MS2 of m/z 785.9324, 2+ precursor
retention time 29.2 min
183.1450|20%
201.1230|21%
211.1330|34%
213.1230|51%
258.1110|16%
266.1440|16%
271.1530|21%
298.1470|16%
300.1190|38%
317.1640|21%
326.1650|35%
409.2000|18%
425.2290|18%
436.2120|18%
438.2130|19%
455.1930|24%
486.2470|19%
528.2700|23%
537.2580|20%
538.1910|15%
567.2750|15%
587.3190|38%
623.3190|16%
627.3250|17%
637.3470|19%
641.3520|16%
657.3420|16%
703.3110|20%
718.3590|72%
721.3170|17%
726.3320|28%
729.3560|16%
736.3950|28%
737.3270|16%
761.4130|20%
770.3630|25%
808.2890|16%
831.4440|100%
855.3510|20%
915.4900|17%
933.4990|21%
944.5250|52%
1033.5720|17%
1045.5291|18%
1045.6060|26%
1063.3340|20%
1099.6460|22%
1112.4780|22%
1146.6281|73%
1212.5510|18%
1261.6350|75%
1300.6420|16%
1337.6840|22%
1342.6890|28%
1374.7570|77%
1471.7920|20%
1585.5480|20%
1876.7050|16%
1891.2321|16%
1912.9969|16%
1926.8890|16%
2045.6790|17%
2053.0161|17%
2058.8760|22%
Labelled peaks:
ion	m/z
y5	587.3190
y6	718.3590
y7	831.4440
y8	944.5250
y10	1146.6281
y11	1261.6350
y12	1374.7570
y13	1471.7920
y13^2	736.3950
b4	425.2290
b6	627.3250
Proposed peptides:
- VPIDTTIIMNGRQI (confidence 0.99)
Modifications: none
Formula: C68H119N19O21S
Calculated mass: 1569.8549 Da
Error: -2.9 ppm
Matched intensity: 34%
Source protein: Disintegrin and metalloproteinase domain-containing protein 19 (ADAM19, Q9H013)
Species: Homo sapiens
Measured neutral mass: 1569.850 Da

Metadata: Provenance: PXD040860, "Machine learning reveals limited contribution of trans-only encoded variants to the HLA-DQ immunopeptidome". The sample analysed here came from Homo sapiens. There was no protease digestion in this experiment. The mass spectrometer was TripleTOF 5600.